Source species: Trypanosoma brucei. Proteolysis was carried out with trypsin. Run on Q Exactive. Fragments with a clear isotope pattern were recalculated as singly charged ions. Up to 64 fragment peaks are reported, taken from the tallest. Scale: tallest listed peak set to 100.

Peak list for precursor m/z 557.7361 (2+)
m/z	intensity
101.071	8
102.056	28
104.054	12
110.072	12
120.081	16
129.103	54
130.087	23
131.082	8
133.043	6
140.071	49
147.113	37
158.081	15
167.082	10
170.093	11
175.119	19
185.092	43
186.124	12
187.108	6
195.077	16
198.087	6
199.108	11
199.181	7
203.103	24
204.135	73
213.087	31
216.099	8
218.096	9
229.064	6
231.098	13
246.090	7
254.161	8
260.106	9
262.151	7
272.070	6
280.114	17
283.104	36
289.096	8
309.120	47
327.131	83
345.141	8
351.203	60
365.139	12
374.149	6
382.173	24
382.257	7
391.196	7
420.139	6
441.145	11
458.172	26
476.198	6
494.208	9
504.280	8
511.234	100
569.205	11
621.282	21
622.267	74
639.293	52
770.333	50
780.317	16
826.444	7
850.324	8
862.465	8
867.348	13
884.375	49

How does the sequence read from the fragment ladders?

Neutral mass 1113.458 Da (precursor m/z 557.7361, 2+).

y fragments, read from the C-terminus, starting with one water and one proton (19.018):
y1 147.113: +128.095 = K
y2 204.135: +57.022 = G
y3 351.203: +147.068 = F
y4 511.234: +160.031 = C(+57.02)
y5 639.293: +128.059 = Q
y6 770.333: +131.040 = M
y7 884.375: +114.042 = N
Intact peptide (MH+) less the final y ion: 230.09 = a gap (could be E + T, or M + V, in either order)

b ions: N-terminus first, starting mass one proton (1.007):
b2 231.098: +230.091 = a gap (could be E + T, or M + V, in either order)
b3 345.141: +114.043 = N

So far the sequence reads (230.091 Da)NMQC(cam)FGK, with masses in place of the unread parts.

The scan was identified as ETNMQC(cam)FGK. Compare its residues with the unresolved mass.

ET accounts for the 230.091 gap (calc. 230.090).
Its calculated mass is 1113.458 Da, and the precursor gives 1113.458.

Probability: 99%
Fragment ions: 101.071 -> immonium Q, 102.056 -> a1, 104.054 -> immonium M, 120.081 -> immonium F, 129.103 -> y1-H2O, 130.087 -> y1-NH3, 133.043 -> immonium C(cam), 147.113 -> y1, 186.124 -> y2-H2O, 187.108 -> y2-NH3, 198.087 -> int TN-H2O, 203.103 -> a2, 204.135 -> y2, 213.087 -> b2-H2O, 216.099 -> int TN, 218.096 -> int NM-CO, 231.098 -> b2, 246.090 -> int NM, 260.106 -> int MQ, 289.096 -> int QC(cam), 327.131 -> b3-H2O, 345.141 -> b3, 351.203 -> y3, 374.149 -> int NMQ, 420.139 -> int MQC(cam), 458.172 -> b4-H2O, 494.208 -> y4-NH3, 511.234 -> y4, 622.267 -> y5-NH3, 639.293 -> y5, 770.333 -> y6, 867.348 -> y7-NH3, 884.375 -> y7